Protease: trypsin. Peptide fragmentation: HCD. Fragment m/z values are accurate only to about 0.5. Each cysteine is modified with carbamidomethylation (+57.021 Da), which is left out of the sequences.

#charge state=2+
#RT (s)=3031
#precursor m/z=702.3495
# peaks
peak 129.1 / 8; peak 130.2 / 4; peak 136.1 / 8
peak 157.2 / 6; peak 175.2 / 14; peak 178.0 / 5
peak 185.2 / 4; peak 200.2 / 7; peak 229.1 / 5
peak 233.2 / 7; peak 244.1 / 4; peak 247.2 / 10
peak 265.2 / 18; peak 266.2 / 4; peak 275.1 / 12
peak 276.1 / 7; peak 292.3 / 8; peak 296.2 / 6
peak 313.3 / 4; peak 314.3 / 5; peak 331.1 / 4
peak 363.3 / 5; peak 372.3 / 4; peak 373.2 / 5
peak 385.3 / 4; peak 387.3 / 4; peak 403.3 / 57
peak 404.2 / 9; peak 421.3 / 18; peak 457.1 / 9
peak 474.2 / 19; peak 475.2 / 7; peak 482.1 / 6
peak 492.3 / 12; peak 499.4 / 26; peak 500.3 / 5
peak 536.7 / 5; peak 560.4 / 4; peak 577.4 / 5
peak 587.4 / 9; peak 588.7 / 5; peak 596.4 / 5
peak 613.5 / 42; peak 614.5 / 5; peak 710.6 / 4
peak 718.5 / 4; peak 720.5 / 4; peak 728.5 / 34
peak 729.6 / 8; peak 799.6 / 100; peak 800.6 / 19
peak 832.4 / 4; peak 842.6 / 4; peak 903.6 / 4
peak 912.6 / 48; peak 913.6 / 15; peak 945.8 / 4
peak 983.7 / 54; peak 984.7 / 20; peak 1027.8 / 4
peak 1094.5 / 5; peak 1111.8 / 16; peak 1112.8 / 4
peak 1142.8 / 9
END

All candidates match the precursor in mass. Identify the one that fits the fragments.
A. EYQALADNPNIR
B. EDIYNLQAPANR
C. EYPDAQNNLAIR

Choose A, EYQALADNPNIR.

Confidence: 0.99
Identified fragments:
- 799.6: y7
- 403.3: b3-18
- 983.7: y9
- 912.6: y8
- 613.5: y5
- 728.5: y6
- 499.4: y4
- 984.7: y9 M+1
- 474.2: b4-18
- 800.6: y7 M+1
- 265.2: a2
- 421.3: b3
- 1111.8: y10
- 913.6: y8 M+1
- 175.2: y1
- 492.3: b4
- 587.4: b5-18
- 457.1: y8^2
- 729.6: y6 M+1
- 136.1: imm Y
- 157.2: y1-18
- 596.4: y5-17
- 614.5: y5 M+1
- 577.4: a5
- 500.3: y4 M+1
- 385.3: y3-17
- 710.6: y6-18
- 1112.8: y10 M+1